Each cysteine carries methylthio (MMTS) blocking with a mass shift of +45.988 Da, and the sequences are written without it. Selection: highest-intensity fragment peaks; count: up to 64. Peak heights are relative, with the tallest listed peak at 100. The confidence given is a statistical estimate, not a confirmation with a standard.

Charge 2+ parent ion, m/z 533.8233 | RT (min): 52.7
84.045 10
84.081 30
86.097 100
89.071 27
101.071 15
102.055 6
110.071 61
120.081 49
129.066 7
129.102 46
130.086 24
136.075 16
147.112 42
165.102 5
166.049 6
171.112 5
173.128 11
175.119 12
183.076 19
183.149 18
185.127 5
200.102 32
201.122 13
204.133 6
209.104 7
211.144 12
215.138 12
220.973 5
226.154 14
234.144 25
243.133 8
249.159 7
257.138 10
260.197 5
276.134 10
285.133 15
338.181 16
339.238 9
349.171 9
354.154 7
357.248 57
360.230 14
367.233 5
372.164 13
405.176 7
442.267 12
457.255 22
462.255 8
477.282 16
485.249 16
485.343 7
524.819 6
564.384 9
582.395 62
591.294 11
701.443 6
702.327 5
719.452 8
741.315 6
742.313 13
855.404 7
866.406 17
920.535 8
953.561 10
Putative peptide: ISFHPKPLK
Posterior probability: 0.99
Modified residues: none
Precursor mass error: -1.4 ppm
Matched intensity: 65%
Bond coverage: 8 of 8
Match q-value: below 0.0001
Protein match: Glutamine synthetase (GLN1, P32288)
Taxon: Saccharomyces cerevisiae
Neutral mass: 1065.632 Da
Ions assigned:
ion	m/z
y1	147.11
y2	260.20
y3	357.25
y4	485.34
y5	582.40
y6	719.45
y6++	360.23
y8	953.56
y8++	477.28
b2	201.12
b4	485.25
b8	920.54
y1-H2O	129.10
y1-NH3	130.09
y3-H2O	339.24
a2	173.13
a4	457.26
prec-H2O++	524.82
internal PL-CO	183.15
internal PL	211.14
internal PK	226.15
internal FH-CO	257.14
internal FH	285.13
internal SFH-H2O	354.15
internal SFH	372.16
Imm-K-NH3	84.08
Imm-L/I	86.10
Imm-H	110.07
Imm-F	120.08

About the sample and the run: Sample from Saccharomyces cerevisiae. Sample details: material: whole cell lysate, affinity pulldown eluate; medium: YPD; time: mid-exponential phase. The proteins had been digested by trypsin. The instrument was Q Exactive.